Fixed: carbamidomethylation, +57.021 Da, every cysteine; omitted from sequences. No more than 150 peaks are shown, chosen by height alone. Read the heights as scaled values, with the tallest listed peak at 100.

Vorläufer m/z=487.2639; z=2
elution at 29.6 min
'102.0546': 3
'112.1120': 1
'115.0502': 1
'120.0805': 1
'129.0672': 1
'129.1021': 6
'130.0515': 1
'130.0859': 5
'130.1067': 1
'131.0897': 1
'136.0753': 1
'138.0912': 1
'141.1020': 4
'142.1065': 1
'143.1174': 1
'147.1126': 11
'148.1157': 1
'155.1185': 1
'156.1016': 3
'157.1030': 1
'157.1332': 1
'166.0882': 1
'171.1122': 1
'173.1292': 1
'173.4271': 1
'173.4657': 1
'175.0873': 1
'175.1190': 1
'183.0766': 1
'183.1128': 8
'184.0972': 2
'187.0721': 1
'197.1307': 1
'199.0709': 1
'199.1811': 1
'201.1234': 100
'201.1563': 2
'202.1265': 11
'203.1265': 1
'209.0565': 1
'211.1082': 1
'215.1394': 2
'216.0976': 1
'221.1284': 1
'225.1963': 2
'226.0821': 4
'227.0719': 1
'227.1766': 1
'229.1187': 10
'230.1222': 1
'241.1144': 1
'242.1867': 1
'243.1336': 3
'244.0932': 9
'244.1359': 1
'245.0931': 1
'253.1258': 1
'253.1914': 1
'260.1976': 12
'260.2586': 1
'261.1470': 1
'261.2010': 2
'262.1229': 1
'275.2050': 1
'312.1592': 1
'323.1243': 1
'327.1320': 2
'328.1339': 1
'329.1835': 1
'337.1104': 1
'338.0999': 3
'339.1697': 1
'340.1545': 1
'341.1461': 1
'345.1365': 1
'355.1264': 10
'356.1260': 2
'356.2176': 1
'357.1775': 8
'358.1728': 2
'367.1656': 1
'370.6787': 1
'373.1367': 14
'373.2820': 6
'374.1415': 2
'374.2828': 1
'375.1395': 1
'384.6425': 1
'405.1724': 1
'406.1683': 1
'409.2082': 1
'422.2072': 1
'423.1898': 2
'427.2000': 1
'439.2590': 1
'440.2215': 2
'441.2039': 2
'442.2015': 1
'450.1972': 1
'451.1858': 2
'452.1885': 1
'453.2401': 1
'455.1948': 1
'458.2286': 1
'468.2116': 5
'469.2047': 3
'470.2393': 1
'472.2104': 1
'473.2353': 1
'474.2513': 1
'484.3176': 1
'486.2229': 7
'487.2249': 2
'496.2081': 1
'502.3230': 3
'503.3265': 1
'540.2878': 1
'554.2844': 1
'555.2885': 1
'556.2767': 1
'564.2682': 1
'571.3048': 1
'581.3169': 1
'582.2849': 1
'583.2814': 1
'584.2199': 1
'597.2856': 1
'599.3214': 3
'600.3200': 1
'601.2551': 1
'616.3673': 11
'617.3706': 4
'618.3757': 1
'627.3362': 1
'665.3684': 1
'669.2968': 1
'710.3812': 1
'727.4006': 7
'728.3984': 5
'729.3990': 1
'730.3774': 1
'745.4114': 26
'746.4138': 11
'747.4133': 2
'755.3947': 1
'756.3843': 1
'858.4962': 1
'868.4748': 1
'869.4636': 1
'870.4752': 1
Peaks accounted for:
y_1+ 147.11
y_2+ 260.20
y_3+ 373.28
y_4+ 502.32
y_5+ 616.37
y_6+ 745.41
y_7+ 858.50
b_2+ 229.12
y_1-H2O+ 129.10
y_1-NH3+ 130.09
y_2-H2O+ 242.19
y_4-H2O+ 484.32
y_6-H2O+ 727.40
b_2-H2O+ 211.11
b_3-H2O+ 340.15
b_5-NH3+ 584.22
a_2+ 201.12
int. LL-CO 199.18
int. LE-CO 215.14
int. EN-CO 216.10
int. EN-H2O 226.08
int. LL 227.18
int. LE 243.13
int. EN 244.09
int. LEN-H2O 339.17
int. ENE-H2O 355.13
int. ELL 356.22
int. LEN 357.18
int. ENE 373.14
int. LENE 486.22
imm(E) 102.05
y_1-H2O+ isotope 130.11
y_1-NH3+ isotope 131.09
y_1+ isotope 148.12
a_2+ isotope 202.13
b_2+ isotope 230.12
int. LE isotope 244.14
y_2+ isotope 261.20
int. ENE-H2O isotope 356.13
int. ENE isotope 374.14
y_3+ isotope 374.28
int. LENE isotope 487.22
y_4+ isotope 503.33
y_5+ isotope 617.37
y_5+ 2nd isotope 618.38
y_6-H2O+ isotope 728.40
y_6-H2O+ 2nd isotope 729.40
y_6+ isotope 746.41
y_6+ 2nd isotope 747.41
ID: DLENELLK
Certainty: weak
Alternative assignments: DIENEIIK - weak
Neutral mass: 972.513 Da

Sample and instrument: The sample under study is from Fusobacterium nucleatum subsp. nucleatum ATCC 23726. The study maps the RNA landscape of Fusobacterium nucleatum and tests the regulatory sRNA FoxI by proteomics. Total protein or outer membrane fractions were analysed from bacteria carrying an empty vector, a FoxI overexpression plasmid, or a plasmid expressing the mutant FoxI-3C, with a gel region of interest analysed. Recorded for this sample: strain: ATCC 23726. The protein sample was treated with trypsin for digestion. Instrument: Orbitrap Fusion; fragmentation: HCD.